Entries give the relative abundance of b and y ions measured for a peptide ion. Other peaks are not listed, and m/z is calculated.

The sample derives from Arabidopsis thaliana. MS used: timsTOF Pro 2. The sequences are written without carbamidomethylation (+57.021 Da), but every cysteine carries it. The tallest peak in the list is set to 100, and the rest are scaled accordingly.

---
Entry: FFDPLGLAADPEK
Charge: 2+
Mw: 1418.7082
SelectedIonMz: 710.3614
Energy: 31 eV
MZ: [295.144,373.208,410.171,488.235,559.272,620.308,630.309,677.329,790.413,800.415,861.451,913.499,1010.552,1047.515,1125.579,1272.647]
int: [70.95,50.00,61.04,37.79,46.51,66.85,100.00,39.53,70.36,76.17,5.23,21.51,59.33,38.96,87.79,54.05]
label: ["b2+","y3+","b3+","y4+","y5+","b5+","y6+","b6+","b7+","y8+","b8+","y9+","y10+","b10+","y11+","y12+"]

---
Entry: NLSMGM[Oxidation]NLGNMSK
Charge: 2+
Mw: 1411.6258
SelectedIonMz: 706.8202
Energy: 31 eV
MZ: [228.134,234.145,315.166,365.185,446.207,479.228,503.228,536.250,649.334,650.264,763.377,764.307,877.391,910.412,934.412,967.434,1048.455,1098.474,1179.495,1185.506,1266.528,1298.590]
int: [27.88,14.06,19.47,13.94,15.15,14.78,17.91,37.50,24.40,19.84,40.38,11.90,9.74,23.44,16.94,100.00,15.38,40.38,10.58,91.11,5.53,1.32]
label: ["b2+","y2+","b3+","y3+","b4+","y4+","b5+","y5+","y6+","b6+","y7+","b7+","b8+","y8+","b9+","y9+","b10+","y10+","b11+","y11+","b12+","y12+"]

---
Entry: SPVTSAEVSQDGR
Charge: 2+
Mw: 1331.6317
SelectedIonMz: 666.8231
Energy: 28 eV
MZ: [347.167,562.258,661.326,771.388,790.369,861.406,948.438,1049.486,1148.554]
int: [89.11,100.00,48.56,52.88,60.16,68.85,24.63,47.83,60.89]
label: ["y3+","y5+","y6+","b8+","y7+","y8+","y9+","y10+","y11+"]

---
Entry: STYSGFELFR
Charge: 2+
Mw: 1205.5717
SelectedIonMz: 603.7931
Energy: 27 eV
MZ: [564.314,711.382,768.404,855.436,1018.499]
int: [53.32,48.14,59.28,100.00,48.14]
label: ["y4+","y5+","y6+","y7+","y8+"]

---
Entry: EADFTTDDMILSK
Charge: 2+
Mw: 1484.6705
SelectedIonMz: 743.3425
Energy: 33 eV
MZ: [234.145,316.114,564.230,706.380,821.407,922.455,1023.503,1139.456,1170.571,1285.598]
int: [100.00,81.10,36.67,56.69,57.23,54.98,59.42,17.77,27.78,54.44]
label: ["y2+","b3+","b5+","y6+","y7+","y8+","y9+","b10+","y10+","y11+"]

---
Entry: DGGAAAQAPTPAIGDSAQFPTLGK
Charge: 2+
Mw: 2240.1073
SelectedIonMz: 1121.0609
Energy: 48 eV
MZ: [317.218,372.151,443.188,515.319,571.247,642.284,739.337,840.385,861.483,948.515,1063.542,1120.563,1121.559,1579.735,1599.838]
int: [17.26,26.78,100.00,52.39,72.61,58.35,27.39,55.37,76.17,26.20,52.39,30.96,54.79,5.36,13.10]
label: ["y3+","b5+","b6+","y5+","b7+","b8+","b9+","b10+","y8+","y9+","y10+","y11+","b13+","b18+","y16+"]

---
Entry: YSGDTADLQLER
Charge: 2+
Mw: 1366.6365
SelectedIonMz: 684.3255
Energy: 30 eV
MZ: [251.103,417.246,423.151,524.199,545.304,658.388,710.263,773.415,844.452,945.500,951.405,1060.527,1117.548,1204.580]
int: [54.10,100.00,64.26,18.36,37.67,45.41,60.40,56.98,36.72,34.79,45.90,32.37,71.48,29.96]
label: ["b2+","y3+","b4+","b5+","y4+","y5+","b7+","y6+","y7+","y8+","b9+","y9+","y10+","y11+"]